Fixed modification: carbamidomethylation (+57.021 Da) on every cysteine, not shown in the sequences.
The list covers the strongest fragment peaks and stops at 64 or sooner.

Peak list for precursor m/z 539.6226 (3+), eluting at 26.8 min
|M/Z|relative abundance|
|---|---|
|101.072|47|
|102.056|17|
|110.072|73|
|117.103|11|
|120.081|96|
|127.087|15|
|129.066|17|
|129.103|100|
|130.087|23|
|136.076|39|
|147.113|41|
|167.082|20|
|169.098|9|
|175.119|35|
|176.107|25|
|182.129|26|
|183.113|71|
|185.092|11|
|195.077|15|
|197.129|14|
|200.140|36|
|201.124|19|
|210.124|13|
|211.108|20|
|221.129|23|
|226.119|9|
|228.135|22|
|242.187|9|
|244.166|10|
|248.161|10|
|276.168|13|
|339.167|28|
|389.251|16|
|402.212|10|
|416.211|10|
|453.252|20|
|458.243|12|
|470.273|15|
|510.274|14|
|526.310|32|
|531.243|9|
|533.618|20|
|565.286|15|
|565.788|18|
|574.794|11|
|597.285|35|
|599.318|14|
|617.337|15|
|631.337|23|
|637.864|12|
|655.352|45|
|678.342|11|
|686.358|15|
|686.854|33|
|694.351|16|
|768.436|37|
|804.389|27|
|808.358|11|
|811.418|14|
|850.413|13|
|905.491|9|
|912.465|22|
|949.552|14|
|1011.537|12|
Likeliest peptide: QVQLENHLEHLTR
Confidence: 0.99
Formula: C69H113N23O22
Error: +1.8 ppm
Share of listed intensity explained: 42%
Bond coverage: 11 of 12
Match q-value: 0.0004
Source protein: Nesprin-1-like (LOC116308019, A0A6P8J3K3)
Neutral mass: 1615.846 Da
Order taken from the database: Q1-V2
Labelled peaks: 175.119: y1, 276.168: y2, 389.251: y3, 526.310: y4, 655.352: y5, 768.436: y6, 905.491: y7, 453.252: y7²⁺, 510.274: y8²⁺, 574.794: y9²⁺, 631.337: y10²⁺, 228.135: b2, 565.788: y9-H2O²⁺, 686.358: y11-H2O²⁺, 686.854: y11-NH3²⁺, 210.124: b2-H2O, 211.108: b2-NH3, 339.167: b3-NH3, 694.351: b6-H2O, 416.211: b7-H2O²⁺, 101.072: a1, 200.140: a2, 533.618: precursor-H2O³⁺, 102.056: E immonium, 110.072: H immonium

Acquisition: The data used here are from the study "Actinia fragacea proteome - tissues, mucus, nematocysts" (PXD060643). Species of origin: Actinia fragacea. Experimental condition: extract: SDT buffer protein extract, trypsin digest. Protease used: trypsin. Fragmentation: HCD; instrument: Q Exactive HF.